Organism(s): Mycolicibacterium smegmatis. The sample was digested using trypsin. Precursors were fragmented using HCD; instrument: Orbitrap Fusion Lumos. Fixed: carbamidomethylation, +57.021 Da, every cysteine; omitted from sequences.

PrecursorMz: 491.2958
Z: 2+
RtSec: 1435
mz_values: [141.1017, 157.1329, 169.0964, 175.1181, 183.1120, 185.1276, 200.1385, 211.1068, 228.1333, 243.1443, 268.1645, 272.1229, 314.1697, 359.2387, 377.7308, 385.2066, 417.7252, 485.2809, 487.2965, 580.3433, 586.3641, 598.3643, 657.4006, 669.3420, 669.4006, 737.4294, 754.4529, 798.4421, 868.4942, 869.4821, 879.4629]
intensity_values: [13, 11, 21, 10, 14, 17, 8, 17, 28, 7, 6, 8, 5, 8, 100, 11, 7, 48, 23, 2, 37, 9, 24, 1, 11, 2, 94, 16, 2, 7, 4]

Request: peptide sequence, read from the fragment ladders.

Converting the precursor at m/z 491.2958 (2+) to neutral mass gives 980.577 Da.

y ladder from the C-terminus, baseline water + proton = 19.018:
y1 175.1181: +156.1003 = R
y3 359.2387: +184.1206 = a gap consistent with A + L/I
y4 487.2965: +128.0578 = Q
y5 586.3641: +99.0676 = V
y6 657.4006: +71.0365 = A
y7 754.4529: +97.0523 = P
y8 868.4942: +114.0413 = N
Step from the last y ion to MH+: 113.09 = L/I

Reading, N- to C-terminus: LNPAVQ[gap 184.1206]R (unresolved stretches are given as masses). Read L as L or I.

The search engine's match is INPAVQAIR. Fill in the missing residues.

Gap 184.1206 -> AI (184.121)
The peptide's calculated mass is 980.577 Da.

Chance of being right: 0.99
Fragment ions: y1 = 175.12 | y3 = 359.24 | y4 = 487.30 | y5 = 586.36 | y6 = 657.40 | y7 = 754.45 | y7^2 = 377.73 | y8 = 868.49 | b2 = 228.13 | y7-NH3 = 737.43 | b2-NH3 = 211.11 | a2 = 200.14 | int PA-CO = 141.10 | int AI-CO = 157.13 | int PA = 169.10 | int AI = 185.13 | int PAV = 268.16 | int PAVQAI = 580.34